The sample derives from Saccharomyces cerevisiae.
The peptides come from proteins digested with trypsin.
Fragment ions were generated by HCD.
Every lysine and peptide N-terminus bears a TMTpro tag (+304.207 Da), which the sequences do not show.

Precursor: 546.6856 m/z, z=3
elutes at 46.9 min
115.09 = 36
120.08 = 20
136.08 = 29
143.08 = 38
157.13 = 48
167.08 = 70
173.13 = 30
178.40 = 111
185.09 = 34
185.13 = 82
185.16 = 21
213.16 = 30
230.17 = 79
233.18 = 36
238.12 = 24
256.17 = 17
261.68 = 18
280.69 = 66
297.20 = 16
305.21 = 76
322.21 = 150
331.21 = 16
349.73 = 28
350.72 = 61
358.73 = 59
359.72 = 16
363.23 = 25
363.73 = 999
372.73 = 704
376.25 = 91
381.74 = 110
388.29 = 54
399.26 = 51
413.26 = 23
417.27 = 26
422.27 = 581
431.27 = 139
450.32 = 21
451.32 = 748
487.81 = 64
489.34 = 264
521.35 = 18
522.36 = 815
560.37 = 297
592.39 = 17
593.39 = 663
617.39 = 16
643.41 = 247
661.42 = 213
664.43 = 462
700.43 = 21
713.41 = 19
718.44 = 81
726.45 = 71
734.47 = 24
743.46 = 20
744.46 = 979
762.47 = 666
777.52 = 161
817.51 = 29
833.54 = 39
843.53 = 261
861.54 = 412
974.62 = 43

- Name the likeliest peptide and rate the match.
  ALATTVLAAAK (confidence 0.99)

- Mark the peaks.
  115.09 is int AA-CO, 143.08 is int AA, 157.13 is int LA-CO, 185.13 is int LA, 185.16 is int VL-CO, 213.16 is int VL, 256.17 is int LAA, 261.68 is y2++, 297.20 is y3++, 305.21 is whole tag, 376.25 is b1+, 451.32 is y1+, 489.34 is b2+, 522.36 is y2+, 560.37 is b3+, 593.39 is y3+, 643.41 is b4-H2O+, 661.42 is b4+, 664.43 is y4+, 734.47 is a5+, 744.46 is b5-H2O+, 762.47 is b5+, 777.52 is y5+, 833.54 is a6+, 843.53 is b6-H2O+, 861.54 is b6+, 974.62 is b7+

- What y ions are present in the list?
  y1, y2, y3, y4 and y5.

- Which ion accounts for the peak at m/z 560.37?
  m/z 560.37: b3+, the first 3 residues (ALA), charge 1+.